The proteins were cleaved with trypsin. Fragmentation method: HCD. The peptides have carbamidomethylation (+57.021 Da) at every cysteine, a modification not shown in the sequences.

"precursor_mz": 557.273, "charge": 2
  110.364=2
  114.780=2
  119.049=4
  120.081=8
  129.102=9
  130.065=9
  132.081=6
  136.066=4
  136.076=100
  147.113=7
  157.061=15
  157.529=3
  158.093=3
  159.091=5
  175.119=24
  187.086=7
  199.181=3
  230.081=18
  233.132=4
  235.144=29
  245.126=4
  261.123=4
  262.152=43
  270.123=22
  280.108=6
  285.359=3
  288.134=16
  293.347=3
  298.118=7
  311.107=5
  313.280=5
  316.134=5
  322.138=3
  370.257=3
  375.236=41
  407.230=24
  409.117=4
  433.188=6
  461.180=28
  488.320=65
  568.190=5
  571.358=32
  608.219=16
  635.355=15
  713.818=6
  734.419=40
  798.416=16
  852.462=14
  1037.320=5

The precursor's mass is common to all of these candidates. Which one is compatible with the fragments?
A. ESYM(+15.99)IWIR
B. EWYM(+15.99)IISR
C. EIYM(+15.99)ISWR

Answer: B (EWYM(+15.99)IISR).

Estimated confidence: 99%
Annotation: 175.119: y1, 262.152: y2, 375.236: y3, 488.320: y4, 635.355: y5, 798.416: y6, 158.093: y1-17, 245.126: y2-17, 571.358: y5-64, 734.419: y6-64, 298.118: b2-18, 461.180: b3-18, 608.219: b4-18, 288.134: a2, 311.107: int(YM(+15.99)), 136.076: Y immonium, 159.091: W immonium